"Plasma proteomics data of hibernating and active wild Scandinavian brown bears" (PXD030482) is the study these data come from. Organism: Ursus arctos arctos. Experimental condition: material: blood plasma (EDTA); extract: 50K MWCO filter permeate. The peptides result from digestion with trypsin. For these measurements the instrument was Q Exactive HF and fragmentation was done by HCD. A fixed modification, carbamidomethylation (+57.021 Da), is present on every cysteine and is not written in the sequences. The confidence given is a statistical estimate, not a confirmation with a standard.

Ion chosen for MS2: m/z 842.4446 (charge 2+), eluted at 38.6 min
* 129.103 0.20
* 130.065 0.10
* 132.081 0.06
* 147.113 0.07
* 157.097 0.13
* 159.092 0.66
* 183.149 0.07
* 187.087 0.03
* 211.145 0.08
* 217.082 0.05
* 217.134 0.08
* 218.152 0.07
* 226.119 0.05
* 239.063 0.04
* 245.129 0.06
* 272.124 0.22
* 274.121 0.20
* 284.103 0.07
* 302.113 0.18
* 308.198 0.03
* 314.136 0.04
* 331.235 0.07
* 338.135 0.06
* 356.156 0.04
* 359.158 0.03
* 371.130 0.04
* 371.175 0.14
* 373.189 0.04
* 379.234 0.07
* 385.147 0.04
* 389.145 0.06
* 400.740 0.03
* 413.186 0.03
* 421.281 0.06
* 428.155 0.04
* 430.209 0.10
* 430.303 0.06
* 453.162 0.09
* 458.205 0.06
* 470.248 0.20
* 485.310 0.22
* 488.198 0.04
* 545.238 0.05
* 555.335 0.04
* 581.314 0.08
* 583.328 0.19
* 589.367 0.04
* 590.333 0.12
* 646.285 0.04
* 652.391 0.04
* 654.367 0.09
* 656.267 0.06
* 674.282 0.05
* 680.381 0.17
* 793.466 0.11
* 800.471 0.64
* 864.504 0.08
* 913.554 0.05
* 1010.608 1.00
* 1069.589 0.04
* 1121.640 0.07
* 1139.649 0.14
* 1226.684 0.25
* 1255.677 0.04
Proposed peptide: GVDWSEPLPLCVIAK
Confidence: 99%
Calculated mass: 1682.8702 Da
Precursor error: +2.7 ppm
Matched intensity: 76%
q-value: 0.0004
Residues whose order the peaks leave open: G1-V2, P9-L10
Matched peaks: 1010.608 is y9, 159.092 is imm W, 800.471 is y7, 1226.684 is y11, 272.124 is b3, 274.121 is internal-WS, 129.103 is a2, 583.328 is internal-PLCVI, 302.113 is internal-DW, 680.381 is internal-PLPLCV, 1139.649 is y10, 371.175 is internal-PLC, 157.097 is b2, 590.333 is y5, 430.209 is a4, 654.367 is internal-PLCVIA, 211.145 is internal-PL, 581.314 is internal-PLPLC, 331.235 is y3, 1121.640 is y10-H2O, 183.149 is internal-PL-CO, 147.113 is y1, 218.152 is y2, 430.303 is y4, 656.267 is b6-H2O, 389.145 is internal-DWS, 421.281 is internal-PLPL, 458.205 is b4, 674.282 is b6, 545.238 is b5, 913.554 is y8, 217.082 is internal-SE, 373.189 is internal-LCV, 314.136 is internal-SEP, 646.285 is a6, 308.198 is internal-PLP, 400.740 is y7^2